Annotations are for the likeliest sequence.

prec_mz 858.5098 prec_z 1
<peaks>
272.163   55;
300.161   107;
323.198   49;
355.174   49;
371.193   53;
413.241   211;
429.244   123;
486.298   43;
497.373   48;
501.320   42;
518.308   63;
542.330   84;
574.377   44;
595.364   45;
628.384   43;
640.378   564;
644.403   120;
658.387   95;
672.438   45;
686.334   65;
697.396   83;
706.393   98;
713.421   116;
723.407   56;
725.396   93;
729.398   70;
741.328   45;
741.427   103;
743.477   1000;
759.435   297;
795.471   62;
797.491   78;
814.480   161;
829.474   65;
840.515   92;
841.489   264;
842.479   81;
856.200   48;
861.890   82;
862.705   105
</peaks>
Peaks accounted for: 743.477 y7; 640.378 b6; 841.489 p-NH3; 413.241 b4; 429.244 y4-NH3; 713.421 a7; 300.161 b3; 741.427 b7; 542.330 y5-NH3; 842.479 p-NH3 M+1; 723.407 b7-H2O; 272.163 a3; 672.438 y6
Sequence: DAILARTV - 99%
Modifications: none
Precursor error: +6.4 ppm
Intensity explained: 57%
Species: Homo sapiens
Precursor neutral mass: 857.503 Da
Order taken from the database: A5-R6

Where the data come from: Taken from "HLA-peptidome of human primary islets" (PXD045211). organism=Homo sapiens. Experimental condition: material: pancreatic islets; clinical group: non-diabetic donor; treatment: none (untreated); extract: HLA class I-bound peptides (W6/32 immunoprecipitation). Note that the peptides were measured with no protease digestion. Instrument = timsTOF SCP.